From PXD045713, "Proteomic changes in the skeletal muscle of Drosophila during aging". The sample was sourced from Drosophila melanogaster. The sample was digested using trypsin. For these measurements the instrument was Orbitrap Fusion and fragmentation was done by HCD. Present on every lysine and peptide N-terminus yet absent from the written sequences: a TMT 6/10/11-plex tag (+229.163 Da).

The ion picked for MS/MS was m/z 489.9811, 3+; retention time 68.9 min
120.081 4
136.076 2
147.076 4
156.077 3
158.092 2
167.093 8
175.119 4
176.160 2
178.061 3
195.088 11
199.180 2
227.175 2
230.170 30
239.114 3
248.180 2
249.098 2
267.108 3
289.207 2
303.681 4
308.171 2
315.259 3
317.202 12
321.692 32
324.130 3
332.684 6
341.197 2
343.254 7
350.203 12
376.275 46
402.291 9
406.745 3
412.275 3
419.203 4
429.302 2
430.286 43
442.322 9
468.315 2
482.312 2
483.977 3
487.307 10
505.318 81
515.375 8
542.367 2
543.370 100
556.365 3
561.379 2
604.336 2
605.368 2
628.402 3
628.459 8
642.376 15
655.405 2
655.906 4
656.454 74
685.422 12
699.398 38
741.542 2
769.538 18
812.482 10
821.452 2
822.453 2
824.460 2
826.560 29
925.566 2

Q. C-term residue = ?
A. Lysine, written K.

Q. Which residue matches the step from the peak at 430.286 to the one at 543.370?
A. The peaks are 113.084 apart, matching leucine or isoleucine (L/I) with residue mass 113.084.

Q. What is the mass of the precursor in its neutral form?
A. Using (m/z − 1.00728) × 3, the mass is 1466.921 Da.

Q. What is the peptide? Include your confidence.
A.
1. SILLLGHEK (almost certain, 99%)

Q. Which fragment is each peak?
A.
  543.370 b3
  505.318 y2
  656.454 b4
  376.275 y1
  430.286 b2
  699.398 y4
  321.692 y3²⁺
  230.170 whole tag
  826.560 b6
  769.538 b5
  642.376 y3
  317.202 b1
  350.203 y4²⁺
  195.088 int(GH)
  812.482 y5
  487.307 y2-H2O
  402.291 a2
  167.093 int(GH-CO)
  515.375 a3
  628.459 a4
  406.745 y5²⁺
  267.108 int(HE)
  483.977 parent-H2O³⁺
  324.130 int(GHE)
  412.275 b2-H2O
  239.114 int(HE-CO)
  925.566 y6
  227.175 int(IL)
  199.180 int(IL-CO)
  341.197 y4-H2O²⁺
  741.542 a5
  249.098 int(HE-H2O)
  289.207 a1
  308.171 int(LGH)
  482.312 b7²⁺

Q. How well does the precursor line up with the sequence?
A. The m/z should be 489.9815 in theory, so the error is -0.8 ppm.

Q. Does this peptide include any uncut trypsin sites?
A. Zero missed sites.